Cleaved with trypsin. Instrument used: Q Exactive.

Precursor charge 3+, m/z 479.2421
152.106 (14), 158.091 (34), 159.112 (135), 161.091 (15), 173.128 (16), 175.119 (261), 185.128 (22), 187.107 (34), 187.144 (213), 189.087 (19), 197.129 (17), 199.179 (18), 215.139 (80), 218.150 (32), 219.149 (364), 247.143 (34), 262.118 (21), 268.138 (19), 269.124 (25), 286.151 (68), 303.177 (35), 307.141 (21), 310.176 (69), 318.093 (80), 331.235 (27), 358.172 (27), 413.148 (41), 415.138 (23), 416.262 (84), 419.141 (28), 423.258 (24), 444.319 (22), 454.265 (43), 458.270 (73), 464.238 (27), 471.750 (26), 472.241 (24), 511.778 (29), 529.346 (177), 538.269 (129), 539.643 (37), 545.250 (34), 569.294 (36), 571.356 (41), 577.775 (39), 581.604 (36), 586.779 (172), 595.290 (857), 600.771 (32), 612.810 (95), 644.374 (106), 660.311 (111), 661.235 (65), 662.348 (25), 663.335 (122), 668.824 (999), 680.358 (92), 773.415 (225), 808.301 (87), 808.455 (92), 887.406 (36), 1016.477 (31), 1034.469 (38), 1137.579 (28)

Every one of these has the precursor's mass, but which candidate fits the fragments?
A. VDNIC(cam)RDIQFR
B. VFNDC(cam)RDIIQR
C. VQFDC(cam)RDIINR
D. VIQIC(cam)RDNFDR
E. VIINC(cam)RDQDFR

B

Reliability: very strong
Annotated peaks:
- 158.091: y1-17
- 175.119: y1
- 219.149: a2
- 247.143: b2
- 262.118: int(FN)
- 286.151: y2-17
- 303.177: y2
- 416.262: y3
- 471.750: y7-18(2+)
- 472.241: y7-17(2+)
- 529.346: y4
- 538.269: y8(2+)
- 545.250: int(C(cam)RDI)
- 586.779: y9-17(2+)
- 595.290: y9(2+)
- 644.374: y5
- 660.311: y10-17(2+)
- 668.824: y10(2+)